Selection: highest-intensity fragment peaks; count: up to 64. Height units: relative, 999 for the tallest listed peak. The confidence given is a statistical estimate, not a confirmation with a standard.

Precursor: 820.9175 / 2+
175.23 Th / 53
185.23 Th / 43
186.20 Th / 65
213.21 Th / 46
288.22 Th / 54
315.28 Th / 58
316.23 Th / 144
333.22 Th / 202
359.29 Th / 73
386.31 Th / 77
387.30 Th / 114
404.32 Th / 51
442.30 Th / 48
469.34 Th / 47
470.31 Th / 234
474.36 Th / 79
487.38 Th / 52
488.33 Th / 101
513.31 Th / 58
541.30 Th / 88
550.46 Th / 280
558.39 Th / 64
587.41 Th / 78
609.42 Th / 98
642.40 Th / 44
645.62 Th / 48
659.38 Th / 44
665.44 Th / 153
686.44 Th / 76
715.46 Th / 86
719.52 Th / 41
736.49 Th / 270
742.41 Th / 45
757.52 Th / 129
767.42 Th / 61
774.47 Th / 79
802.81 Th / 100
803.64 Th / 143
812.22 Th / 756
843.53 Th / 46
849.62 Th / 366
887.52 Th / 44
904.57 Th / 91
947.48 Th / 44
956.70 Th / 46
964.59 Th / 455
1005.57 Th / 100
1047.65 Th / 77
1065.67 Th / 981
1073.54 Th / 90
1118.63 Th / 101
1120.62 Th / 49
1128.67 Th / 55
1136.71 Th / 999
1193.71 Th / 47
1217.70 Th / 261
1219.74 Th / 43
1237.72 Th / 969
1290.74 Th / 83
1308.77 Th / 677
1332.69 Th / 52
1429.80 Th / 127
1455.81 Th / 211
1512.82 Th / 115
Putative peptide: QGFATATDLADYLVR
ID confidence: very high
Alternatives: none
Mods: none | Calculated mass: 1639.8206 Da | Precursor mass error: -0.1 ppm | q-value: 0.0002 | Precursor neutral mass: 1639.820 Da
Fragment ions: 1136.71 = y10, 1065.67 = y9, 1237.72 = y11, 812.22 = precursor-H2O^2, 1308.77 = y12, 964.59 = y8, 849.62 = y7, 550.46 = y4, 736.49 = y6, 1455.81 = y13, 333.22 = b3, 665.44 = y5, 316.23 = b3-NH3, 1512.82 = y14, 387.30 = y3, 488.33 = b5-NH3, 1118.63 = y10-H2O, 1073.54 = b11-H2O, 1290.74 = y12-H2O, 774.47 = b8-H2O, 386.31 = b4-H2O, 1047.65 = y9-H2O, 186.20 = b2, 558.39 = b6-H2O, 315.28 = b3-H2O, 175.23 = y1, 487.38 = b5-H2O, 404.32 = b4, 887.52 = b9-H2O, 659.38 = b7-H2O, 947.48 = y8-NH3, 1219.74 = y11-H2O

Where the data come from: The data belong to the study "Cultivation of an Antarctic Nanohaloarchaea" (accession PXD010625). Recorded for this sample: run type: fraction series; organism: Candidatus Nanohaloarchaeum antarcticus with Halorubrum lacusprofundi (enrichment co-culture); material: cells (whole cell protein extract); extract: SDS-PAGE gel slice, in-gel trypsin digest; fraction: gel slice 52-95 kDa. The digest was prepared with trypsin. Mass spectrometer used: Orbitrap Fusion Lumos. Expect fragment mass errors of up to 0.5 m/z.